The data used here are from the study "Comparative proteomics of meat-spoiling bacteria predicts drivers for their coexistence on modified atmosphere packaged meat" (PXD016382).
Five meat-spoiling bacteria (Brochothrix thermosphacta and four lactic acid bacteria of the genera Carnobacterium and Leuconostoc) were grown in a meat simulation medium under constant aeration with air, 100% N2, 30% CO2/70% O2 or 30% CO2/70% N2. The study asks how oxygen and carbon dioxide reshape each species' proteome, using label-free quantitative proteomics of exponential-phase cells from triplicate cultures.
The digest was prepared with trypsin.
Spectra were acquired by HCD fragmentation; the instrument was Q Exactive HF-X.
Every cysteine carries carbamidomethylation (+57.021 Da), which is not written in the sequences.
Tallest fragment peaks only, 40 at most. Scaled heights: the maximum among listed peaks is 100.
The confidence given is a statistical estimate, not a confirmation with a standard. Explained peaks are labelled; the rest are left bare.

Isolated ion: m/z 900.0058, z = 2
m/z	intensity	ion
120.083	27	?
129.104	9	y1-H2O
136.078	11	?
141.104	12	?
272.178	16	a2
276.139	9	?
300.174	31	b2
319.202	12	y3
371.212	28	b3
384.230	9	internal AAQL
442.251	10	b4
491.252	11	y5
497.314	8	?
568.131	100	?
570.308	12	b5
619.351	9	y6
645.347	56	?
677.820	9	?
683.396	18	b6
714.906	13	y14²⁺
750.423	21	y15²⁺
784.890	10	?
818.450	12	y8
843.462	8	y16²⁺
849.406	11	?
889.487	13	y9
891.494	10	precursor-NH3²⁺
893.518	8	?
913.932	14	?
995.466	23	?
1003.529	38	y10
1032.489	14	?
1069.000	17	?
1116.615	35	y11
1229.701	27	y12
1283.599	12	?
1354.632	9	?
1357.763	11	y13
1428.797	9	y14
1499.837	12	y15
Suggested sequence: LWAAQLINAAQKGDTAK
Assignment confidence: confident
Modified residues: none; Monoisotopic mass: 1797.9737 Da; Share of listed intensity explained: 52%; Protein: Extracellular electron transfer flavoprotein PplA (pplA, A0AAW9K6Z1); Precursor neutral mass: 1797.997 Da